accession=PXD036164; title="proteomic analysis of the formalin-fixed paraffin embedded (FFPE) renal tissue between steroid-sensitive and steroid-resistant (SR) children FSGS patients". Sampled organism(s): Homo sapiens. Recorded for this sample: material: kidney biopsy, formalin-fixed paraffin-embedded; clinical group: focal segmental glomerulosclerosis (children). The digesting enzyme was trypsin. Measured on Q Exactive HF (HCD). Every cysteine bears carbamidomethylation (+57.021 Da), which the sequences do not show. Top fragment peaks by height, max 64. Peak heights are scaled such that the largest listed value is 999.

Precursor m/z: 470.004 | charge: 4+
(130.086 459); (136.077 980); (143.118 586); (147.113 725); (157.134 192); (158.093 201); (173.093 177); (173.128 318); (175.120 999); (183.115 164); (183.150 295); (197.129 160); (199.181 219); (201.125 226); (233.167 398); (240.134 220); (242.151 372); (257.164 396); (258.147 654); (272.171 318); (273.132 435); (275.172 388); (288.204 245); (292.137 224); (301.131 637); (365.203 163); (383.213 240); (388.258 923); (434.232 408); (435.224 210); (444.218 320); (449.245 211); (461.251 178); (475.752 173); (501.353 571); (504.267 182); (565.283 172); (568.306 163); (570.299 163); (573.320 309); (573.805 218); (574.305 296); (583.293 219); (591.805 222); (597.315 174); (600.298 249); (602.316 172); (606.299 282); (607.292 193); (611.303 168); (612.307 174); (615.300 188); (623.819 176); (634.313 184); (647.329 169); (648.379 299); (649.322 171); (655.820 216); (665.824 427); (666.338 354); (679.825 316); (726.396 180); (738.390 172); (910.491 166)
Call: HYGNKPIGM(ox)GGTFIIQK, fairly confident, 90%
Modified residues: oxidation on M9 | Calculated mass: 1875.9665 Da | Intensity explained: 37% | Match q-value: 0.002 | Observed mass: 1875.987 Da | Order not shown by the fragments: H1-Y2, G3-K5, P6-G8, M9-T12, F13-I14
Fragment annotation: y1-NH3 = 130.086, Y immonium = 136.077, y1 = 147.113, y2-H2O = 257.164, y2-NH3 = 258.147, a2 = 273.132, y2 = 275.172, b5-NH3++ = 292.137, b2 = 301.131, y3 = 388.258, b8++ = 434.232, b5 = 600.298, b12-H2O++ = 606.299, b12++ = 615.300, b13-H2O++ = 679.825